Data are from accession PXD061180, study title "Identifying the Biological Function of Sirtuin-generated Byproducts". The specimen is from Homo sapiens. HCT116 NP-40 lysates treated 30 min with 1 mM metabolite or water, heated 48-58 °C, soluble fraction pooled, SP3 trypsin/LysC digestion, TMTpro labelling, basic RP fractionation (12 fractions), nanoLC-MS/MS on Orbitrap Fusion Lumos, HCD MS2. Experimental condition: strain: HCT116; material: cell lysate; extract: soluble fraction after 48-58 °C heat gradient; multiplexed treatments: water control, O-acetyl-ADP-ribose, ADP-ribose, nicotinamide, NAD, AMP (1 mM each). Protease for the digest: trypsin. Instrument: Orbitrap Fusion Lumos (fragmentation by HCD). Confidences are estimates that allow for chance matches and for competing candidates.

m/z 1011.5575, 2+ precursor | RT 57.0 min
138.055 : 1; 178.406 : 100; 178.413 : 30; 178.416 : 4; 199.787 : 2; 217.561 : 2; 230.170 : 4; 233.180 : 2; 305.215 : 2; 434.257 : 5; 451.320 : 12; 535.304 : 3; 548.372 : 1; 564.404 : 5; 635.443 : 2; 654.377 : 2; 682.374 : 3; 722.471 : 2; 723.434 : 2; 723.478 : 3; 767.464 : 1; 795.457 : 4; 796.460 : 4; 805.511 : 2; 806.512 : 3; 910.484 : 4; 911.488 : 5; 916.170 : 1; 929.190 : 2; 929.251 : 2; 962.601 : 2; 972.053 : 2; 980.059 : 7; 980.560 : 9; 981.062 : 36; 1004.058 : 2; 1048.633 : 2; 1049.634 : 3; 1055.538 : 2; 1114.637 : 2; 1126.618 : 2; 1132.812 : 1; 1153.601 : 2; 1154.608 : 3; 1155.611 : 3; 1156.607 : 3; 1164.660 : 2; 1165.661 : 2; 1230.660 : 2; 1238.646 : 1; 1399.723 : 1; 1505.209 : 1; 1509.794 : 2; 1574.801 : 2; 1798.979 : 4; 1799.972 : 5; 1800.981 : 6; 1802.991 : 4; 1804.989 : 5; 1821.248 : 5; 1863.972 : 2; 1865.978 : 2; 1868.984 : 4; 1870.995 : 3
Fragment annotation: {"y1": 451.32, "y2": 564.40, "y3": 635.44, "y4": 722.47, "b1": 434.26, "b2": 535.30, "b3": 682.37, "b4": 795.46, "b5": 910.48, "b8": 1153.60, "y5-CH4SO": 805.51, "y8-CH4SO": 1048.63, "a3": 654.38, "a4": 767.46, "tag ion": 305.22}
Best hit: [TMTpro]-ETFIDSGVM[Oxidation]SAIK[TMTpro], probable, 90%
Chemical formula: C77[13C]14H150N16[15N]4O28S
Mass error: +0.2 ppm
Bond coverage: 10 of 12
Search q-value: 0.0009
Protein match: Protein IWS1 homolog (IWS1, Q96ST2)
Residues: 605-617
Organism: Homo sapiens
Stretches of unproven order: S6-V8